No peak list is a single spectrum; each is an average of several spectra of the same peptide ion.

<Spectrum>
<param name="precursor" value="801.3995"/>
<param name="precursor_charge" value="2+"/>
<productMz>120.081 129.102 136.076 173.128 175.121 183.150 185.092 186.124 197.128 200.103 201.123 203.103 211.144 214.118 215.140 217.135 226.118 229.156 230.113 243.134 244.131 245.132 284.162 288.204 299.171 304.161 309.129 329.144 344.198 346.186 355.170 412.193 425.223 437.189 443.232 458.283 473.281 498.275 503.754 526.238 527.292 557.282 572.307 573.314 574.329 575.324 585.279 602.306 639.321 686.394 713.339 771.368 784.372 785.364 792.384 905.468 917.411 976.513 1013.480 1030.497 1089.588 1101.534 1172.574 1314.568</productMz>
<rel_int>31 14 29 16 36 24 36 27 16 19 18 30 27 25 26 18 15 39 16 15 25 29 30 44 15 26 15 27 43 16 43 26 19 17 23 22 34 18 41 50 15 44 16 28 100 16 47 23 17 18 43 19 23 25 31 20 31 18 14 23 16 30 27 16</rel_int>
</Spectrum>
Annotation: 355.17 -> y3+, 412.19 -> y4+, 526.24 -> y5+, 639.32 -> y6+, 917.41 -> y8+, 1030.50 -> y9+, 1101.53 -> y10+, 1172.57 -> y11+, 203.10 -> b2+, 572.31 -> b6+, 200.10 -> y2-H2O+, 785.36 -> y7-NH3+, 1013.48 -> y9-NH3+, 185.09 -> b2-H2O+, 284.16 -> b3-H2O+, 299.17 -> int VQA, 309.13 -> int NGH, 437.19 -> int NGHQ, 136.08 -> imm(Y)
Peptide: TTVQAAIDYINGHQA
Conf.: 99%
Calculated mass: 1600.7845 Da
Bonds covered: 9 of 14
Protein's organism: Escherichia coli
Order not shown by the fragments: V3-Q4, D8-Y9, H13-A15

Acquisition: The sample derives from Escherichia coli. The peptide ions were fragmented by HCD.